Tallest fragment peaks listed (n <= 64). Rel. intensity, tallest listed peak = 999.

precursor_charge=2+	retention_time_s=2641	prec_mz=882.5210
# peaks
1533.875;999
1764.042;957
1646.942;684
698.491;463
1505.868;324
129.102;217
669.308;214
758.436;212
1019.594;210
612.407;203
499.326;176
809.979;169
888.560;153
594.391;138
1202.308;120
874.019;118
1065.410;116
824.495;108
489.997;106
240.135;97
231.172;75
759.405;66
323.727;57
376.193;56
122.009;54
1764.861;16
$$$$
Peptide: KIEKIYIMKADTVIV - 90%
Molecular formula: C82H142N18O22S
Mass error: +0.4 ppm
Explained intensity: 64%
Protein: Tumor necrosis factor receptor superfamily member 8 (TNFRSF8, P28908)
Residues: 513-527
Species: Homo sapiens
Precursor neutral mass: 1763.027 Da
Residues whose order the peaks leave open: K1-K4, Y6-I7, K9-V13
Labelled peaks:
231.17: y2
499.33: b4
594.39: b5-H2O
612.41: b5
758.44: b6-NH3
874.02: precursor-NH3 2+
888.56: b7
1019.59: b8
1533.88: b13
1646.94: b14
1764.04: precursor

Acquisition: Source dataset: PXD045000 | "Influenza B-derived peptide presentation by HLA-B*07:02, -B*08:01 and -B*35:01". The sample comes from Homo sapiens. Sample conditions: strain: C1R.B*07:02; material: B-lymphoblastoid cells; genotype: transfected with HLA-B*07:02; treatment: uninfected; extract: HLA class I peptides immunopurified with W6/32 antibody; fraction: pool 4. No protease was used to prepare these peptides. The spectra were recorded on Q Exactive.